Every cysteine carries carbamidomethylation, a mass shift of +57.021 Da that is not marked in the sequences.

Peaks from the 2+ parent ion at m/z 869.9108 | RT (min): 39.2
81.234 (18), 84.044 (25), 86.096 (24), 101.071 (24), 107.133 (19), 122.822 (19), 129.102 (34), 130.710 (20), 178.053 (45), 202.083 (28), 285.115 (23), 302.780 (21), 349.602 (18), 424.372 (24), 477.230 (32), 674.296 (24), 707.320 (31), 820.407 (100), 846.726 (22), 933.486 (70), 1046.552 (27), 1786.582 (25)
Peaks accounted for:
Imm-E-H2O	84.044
Imm-L/I	86.096
y1-H2O	129.102
b2	202.083
b3-H2O	285.115
y5	477.230
y7	707.320
y8	820.407
y9	933.486
Putative peptide: NSTECTLILTEGDSAK
Reliability: 90%
Modifications: only the fixed ones | Error: -1.2 ppm | Backbone bonds with an ion: 5 of 15 | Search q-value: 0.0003 | Species: Mus musculus | Order not fixed by the main ion series: N1-S2, T3-L7, T10-E11, G12-K16

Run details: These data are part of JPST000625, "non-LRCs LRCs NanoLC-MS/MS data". The sample comes from Mus musculus. Sample details: material: neural progenitor cells (CD133+CD24–), lateral ganglionic eminence; genotype: Tet-on H2B-GFP transgenic; treatment: doxycycline pulse at E9.5; time: embryonic day 17.5. The peptides result from digestion with trypsin. The instrument used was Q Exactive.